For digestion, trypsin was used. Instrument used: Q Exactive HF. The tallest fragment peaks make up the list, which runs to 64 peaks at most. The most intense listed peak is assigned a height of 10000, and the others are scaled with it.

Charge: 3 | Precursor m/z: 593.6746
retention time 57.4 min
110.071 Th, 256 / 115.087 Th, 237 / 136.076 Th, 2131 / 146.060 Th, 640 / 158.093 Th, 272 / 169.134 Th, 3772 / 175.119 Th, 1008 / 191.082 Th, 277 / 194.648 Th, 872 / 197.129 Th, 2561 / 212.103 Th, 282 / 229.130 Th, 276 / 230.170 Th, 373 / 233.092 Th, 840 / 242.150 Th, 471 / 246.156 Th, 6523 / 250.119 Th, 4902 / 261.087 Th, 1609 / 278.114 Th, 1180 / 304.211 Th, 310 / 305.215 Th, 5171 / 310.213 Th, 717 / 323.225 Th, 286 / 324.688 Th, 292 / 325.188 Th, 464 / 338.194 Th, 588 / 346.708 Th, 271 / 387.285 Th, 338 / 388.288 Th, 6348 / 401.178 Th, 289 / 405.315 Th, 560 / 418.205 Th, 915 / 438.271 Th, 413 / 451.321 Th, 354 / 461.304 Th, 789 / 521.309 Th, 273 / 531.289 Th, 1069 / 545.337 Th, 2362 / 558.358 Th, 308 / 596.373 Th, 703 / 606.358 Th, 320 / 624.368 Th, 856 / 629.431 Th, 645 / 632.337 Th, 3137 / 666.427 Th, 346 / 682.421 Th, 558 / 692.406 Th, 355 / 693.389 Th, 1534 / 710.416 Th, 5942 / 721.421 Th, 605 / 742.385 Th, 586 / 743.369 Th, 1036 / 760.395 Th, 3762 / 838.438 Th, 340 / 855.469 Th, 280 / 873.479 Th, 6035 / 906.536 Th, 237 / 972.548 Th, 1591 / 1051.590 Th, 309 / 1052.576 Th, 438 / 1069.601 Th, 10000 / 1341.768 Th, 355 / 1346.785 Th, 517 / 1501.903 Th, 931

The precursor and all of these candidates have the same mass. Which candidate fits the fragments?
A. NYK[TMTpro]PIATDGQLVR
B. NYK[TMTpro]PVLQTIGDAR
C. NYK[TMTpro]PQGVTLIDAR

B, i.e. NYK[TMTpro]PVLQTIGDAR. The counts of b and y ions that match are 6 for A, 13 for B and 7 for C.

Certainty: 99%
Interpreted peaks:
ion	m/z
y(1)	175.119
y(2)	246.156
y(4)	418.205
y(5)	531.289
y(6)	632.337
y(7)	760.395
y(8)	873.479
y(9)	972.548
y(10)	1069.601
y(11)	1501.903
b(2)	278.114
b(3)	710.416
b(5)	906.536
y(1)-NH3	158.093
y(2)-NH3	229.130
y(4)-NH3	401.178
y(7)-H2O	742.385
y(7)-NH3	743.369
y(8)-H2O	855.469
y(10)-H2O	1051.590
y(10)-NH3	1052.576
b(2)-NH3	261.087
b(3)-H2O	692.406
b(3)-NH3	693.389
b(3)-H2O 2+	346.708
a(2)	250.119
a(3)	682.421
PV-CO internal	169.134
PV internal	197.129
LQ internal	242.150
PVL internal	310.213
PVLQ internal	438.271
YK[TMTpro] internal	596.373
K[TMTpro]PV internal	629.431
imm. Y	136.076
tag ion	305.215